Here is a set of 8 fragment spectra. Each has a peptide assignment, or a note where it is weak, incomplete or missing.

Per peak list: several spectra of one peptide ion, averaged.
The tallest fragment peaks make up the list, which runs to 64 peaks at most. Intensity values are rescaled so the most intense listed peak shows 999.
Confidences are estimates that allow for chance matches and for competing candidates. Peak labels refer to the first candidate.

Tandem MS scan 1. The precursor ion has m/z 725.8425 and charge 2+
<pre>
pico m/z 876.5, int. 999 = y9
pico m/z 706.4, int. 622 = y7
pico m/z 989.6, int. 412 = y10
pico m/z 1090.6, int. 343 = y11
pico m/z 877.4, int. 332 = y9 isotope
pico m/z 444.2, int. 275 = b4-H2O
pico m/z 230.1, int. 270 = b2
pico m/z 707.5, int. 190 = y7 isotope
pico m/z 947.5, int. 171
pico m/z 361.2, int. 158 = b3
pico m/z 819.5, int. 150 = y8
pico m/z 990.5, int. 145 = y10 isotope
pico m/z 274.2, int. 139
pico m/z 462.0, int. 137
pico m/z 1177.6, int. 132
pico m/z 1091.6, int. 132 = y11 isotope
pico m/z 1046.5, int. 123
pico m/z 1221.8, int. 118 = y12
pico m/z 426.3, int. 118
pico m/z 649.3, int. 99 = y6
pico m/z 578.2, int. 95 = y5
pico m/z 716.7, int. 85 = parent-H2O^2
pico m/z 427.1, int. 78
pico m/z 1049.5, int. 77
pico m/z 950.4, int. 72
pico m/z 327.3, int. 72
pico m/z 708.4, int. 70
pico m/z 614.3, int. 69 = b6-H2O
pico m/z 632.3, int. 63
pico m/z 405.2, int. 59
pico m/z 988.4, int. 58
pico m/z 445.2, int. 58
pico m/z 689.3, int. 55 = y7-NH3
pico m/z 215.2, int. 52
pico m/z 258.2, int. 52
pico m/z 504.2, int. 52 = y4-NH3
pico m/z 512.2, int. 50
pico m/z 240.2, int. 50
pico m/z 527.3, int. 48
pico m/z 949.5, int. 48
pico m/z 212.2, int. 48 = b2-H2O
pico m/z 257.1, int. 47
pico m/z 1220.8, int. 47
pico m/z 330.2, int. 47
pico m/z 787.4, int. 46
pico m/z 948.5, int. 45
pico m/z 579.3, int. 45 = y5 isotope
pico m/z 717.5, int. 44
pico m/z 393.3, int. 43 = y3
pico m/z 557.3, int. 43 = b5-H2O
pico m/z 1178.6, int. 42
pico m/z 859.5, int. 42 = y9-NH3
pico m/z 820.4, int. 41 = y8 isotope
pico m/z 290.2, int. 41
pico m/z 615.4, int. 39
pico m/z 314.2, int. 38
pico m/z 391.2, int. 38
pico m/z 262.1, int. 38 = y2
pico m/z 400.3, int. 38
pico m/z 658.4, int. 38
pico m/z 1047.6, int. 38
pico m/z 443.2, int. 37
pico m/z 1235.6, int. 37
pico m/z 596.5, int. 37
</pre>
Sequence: NN(+0.98)MTIGIGAGQMSR (65%); or N(+0.98)NMTIGIGAGQMSR (35%)
Organism: Escherichia coli

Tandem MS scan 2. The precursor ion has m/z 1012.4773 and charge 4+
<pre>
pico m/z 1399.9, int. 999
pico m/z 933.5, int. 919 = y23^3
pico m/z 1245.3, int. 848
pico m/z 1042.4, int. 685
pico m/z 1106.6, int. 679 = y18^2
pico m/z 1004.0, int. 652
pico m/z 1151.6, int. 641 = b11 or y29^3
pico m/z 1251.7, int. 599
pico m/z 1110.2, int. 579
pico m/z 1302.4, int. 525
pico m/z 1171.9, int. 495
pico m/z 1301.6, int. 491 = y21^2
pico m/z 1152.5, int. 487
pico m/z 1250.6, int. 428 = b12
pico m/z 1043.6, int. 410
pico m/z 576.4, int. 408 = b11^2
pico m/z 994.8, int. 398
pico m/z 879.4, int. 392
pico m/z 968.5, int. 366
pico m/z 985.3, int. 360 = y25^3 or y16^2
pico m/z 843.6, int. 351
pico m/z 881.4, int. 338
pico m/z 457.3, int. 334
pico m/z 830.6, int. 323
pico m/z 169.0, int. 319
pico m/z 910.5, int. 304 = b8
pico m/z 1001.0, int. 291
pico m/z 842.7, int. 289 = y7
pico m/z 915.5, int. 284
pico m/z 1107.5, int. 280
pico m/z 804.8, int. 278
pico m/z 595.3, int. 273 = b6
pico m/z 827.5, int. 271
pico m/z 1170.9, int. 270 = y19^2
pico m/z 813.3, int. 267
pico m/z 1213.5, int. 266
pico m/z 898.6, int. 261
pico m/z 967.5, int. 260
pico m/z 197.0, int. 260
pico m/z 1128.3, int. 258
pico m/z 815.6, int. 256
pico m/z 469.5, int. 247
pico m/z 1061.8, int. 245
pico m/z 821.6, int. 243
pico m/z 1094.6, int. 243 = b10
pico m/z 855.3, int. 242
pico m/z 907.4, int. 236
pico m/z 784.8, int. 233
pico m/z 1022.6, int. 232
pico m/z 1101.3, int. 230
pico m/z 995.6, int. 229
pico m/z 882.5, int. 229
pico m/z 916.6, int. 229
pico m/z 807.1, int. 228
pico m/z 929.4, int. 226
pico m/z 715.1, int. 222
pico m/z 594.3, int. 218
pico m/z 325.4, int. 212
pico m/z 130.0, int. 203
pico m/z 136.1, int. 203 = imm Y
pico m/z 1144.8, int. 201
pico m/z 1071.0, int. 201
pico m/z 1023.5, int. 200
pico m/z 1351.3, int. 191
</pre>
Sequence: DTPSGHWEIAGVPVLFEWGYFSDHENSFPQELLDK (90%)
PTMs: none; Monoisotopic mass: 4045.8799 Da; Organism: Escherichia coli; Order taken from the database: D1-H6, W7-E8, I9-A10, P13-V14, L15-F16, W18-F28, P29-K35

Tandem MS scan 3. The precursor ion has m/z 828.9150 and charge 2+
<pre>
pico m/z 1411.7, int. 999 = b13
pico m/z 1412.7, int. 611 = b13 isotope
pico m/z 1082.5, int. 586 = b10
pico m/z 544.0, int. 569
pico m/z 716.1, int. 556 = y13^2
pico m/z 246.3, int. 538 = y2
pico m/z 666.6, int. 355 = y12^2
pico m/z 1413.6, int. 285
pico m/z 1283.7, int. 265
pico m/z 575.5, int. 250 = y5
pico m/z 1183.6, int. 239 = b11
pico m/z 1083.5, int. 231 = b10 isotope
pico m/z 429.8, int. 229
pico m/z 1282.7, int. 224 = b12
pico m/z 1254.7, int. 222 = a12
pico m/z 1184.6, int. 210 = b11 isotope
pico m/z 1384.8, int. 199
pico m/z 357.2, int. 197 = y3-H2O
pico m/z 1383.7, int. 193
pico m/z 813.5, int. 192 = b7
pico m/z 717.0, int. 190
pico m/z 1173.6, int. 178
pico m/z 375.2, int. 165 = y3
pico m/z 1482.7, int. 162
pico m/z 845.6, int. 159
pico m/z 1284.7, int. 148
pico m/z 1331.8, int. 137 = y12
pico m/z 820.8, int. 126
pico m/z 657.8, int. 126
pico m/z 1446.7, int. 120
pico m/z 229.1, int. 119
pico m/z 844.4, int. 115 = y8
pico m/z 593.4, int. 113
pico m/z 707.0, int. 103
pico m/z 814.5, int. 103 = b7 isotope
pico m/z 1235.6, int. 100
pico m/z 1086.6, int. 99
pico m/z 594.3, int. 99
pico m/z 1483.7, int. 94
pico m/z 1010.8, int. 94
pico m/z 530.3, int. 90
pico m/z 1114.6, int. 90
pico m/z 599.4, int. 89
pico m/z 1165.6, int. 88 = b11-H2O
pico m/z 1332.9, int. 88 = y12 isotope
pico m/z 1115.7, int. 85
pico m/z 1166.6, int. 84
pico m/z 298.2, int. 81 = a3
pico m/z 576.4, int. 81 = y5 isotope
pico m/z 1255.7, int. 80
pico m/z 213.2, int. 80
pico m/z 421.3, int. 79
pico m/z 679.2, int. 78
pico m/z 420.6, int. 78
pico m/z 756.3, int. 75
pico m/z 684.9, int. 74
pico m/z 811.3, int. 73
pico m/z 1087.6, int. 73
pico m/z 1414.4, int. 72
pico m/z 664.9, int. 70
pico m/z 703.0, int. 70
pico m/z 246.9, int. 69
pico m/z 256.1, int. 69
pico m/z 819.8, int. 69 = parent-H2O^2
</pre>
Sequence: Q(-17.03)DVPSFRPGDTVEVK (99%)
PTMs: cyclisation to pyroglutamate on Q1; Monoisotopic mass: 1655.8155 Da; Organism: Escherichia coli; Order taken from the database: Q1-D2, P4-R7, P8-D10, V14-K15

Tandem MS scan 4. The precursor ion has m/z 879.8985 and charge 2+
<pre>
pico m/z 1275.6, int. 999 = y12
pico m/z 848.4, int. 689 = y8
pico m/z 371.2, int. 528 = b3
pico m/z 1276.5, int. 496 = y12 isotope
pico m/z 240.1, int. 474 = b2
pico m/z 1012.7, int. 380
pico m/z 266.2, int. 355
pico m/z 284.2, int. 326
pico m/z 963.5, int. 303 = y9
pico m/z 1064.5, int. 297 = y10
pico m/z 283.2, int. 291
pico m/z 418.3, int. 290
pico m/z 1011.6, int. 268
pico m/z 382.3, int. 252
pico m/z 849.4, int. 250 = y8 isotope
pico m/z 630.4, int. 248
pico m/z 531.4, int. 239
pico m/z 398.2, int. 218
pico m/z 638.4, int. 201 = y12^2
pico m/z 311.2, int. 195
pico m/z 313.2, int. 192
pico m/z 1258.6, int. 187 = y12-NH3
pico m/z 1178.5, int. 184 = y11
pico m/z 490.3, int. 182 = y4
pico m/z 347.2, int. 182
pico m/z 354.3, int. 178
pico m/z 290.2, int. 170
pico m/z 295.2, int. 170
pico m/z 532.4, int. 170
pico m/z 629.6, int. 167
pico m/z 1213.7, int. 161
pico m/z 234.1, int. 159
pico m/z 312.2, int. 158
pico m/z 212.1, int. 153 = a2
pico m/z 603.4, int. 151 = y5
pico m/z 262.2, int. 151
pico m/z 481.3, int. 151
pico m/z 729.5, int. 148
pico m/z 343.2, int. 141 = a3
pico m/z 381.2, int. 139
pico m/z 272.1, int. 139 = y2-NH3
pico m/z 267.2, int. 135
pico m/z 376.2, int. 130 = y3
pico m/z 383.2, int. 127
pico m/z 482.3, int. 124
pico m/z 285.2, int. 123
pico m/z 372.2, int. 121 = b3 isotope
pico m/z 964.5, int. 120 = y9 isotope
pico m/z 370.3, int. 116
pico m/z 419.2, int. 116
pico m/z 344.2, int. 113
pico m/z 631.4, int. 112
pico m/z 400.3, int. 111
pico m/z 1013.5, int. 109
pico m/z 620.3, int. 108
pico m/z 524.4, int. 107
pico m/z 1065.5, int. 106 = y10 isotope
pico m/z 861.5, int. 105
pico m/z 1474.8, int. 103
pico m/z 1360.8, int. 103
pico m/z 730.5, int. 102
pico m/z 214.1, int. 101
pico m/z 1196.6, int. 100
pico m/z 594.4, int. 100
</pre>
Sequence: Q(-17.03)QMLPNTN(+0.98)GGMLNSNR (99%)
PTMs: cyclisation to pyroglutamate on Q1 and deamidation on N8; Monoisotopic mass: 1757.7825 Da; Organism: Escherichia coli; Order taken from the database: Q1-Q2, G9-M11, S14-R16

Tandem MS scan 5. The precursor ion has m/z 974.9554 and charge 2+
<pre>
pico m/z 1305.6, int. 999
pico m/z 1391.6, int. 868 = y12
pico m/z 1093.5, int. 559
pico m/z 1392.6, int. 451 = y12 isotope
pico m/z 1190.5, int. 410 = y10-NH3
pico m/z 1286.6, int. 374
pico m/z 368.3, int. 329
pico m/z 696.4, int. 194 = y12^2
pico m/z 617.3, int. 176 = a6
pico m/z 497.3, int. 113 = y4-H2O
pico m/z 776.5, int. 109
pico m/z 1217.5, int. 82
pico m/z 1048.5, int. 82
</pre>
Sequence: Q(-17.03)IGIYSPN(+0.98)GQQYTPQDR (60%)

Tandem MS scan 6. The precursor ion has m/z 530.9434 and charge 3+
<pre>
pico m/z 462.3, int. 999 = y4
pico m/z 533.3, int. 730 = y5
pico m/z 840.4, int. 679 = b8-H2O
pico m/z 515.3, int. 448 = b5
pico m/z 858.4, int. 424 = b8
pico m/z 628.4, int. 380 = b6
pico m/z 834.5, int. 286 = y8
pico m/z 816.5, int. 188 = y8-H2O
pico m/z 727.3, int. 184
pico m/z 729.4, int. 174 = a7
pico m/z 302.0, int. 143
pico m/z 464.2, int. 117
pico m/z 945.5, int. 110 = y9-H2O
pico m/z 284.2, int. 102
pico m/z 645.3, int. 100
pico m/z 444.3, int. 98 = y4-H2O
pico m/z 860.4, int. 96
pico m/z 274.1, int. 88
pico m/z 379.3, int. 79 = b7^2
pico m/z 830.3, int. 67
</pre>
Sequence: IPSGC(+57.02)IETLSASLSR (90%)
PTMs: carbamidomethylation on C5; Monoisotopic mass: 1589.8083 Da; Organism: Escherichia coli; Order taken from the database: I1-C5, L9-S10, S12-R15

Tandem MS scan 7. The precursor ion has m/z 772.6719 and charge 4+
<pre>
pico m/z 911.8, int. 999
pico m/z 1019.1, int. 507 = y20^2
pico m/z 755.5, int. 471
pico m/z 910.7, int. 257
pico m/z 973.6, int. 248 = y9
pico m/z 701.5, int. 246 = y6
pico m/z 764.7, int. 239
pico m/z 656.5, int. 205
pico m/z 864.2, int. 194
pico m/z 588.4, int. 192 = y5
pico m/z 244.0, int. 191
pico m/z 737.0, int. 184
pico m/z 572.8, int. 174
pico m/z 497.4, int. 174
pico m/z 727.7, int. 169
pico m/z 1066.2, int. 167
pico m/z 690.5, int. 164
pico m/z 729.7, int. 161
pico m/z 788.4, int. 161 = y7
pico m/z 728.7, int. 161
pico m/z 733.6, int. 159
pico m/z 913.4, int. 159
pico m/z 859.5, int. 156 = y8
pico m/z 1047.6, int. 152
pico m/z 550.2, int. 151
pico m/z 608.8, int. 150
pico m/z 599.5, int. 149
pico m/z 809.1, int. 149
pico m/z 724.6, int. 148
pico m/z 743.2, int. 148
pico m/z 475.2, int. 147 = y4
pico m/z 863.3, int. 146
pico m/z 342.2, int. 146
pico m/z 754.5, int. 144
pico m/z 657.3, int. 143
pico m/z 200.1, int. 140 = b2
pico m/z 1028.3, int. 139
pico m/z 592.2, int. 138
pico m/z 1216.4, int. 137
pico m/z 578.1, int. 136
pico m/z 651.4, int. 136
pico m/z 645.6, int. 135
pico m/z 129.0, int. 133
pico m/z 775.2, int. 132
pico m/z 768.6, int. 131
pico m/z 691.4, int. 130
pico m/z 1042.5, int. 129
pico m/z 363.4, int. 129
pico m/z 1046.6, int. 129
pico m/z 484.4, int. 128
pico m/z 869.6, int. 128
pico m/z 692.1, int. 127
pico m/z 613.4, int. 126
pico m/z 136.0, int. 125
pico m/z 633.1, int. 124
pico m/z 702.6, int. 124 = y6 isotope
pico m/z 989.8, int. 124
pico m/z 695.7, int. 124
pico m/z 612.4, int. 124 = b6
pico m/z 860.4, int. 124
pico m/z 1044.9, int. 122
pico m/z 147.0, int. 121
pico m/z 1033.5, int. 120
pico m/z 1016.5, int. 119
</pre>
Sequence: AQNAQVAAGQLGGTPPVKGQQLNASIIAQTR (90%)
PTMs: none; Monoisotopic mass: 3086.6585 Da; Organism: Escherichia coli; Order taken from the database: A1-Q2, N3-V6, A7-L11, G12-L22, A28-R31

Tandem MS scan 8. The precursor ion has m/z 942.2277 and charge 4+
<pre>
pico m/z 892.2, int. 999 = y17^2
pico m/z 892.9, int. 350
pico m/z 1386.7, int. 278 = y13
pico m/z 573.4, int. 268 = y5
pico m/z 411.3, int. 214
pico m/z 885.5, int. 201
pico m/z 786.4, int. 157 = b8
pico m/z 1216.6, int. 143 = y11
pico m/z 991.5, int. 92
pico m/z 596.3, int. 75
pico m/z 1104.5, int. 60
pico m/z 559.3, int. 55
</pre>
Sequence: GVQAMLDAVIDYLPSPVDVPAIN(+0.98)GILDDGKDTPAER (60%)

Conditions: The specimen is from Escherichia coli. Peptides were fragmented with HCD. Fragments were measured at unit resolution, so match them within 0.5 m/z.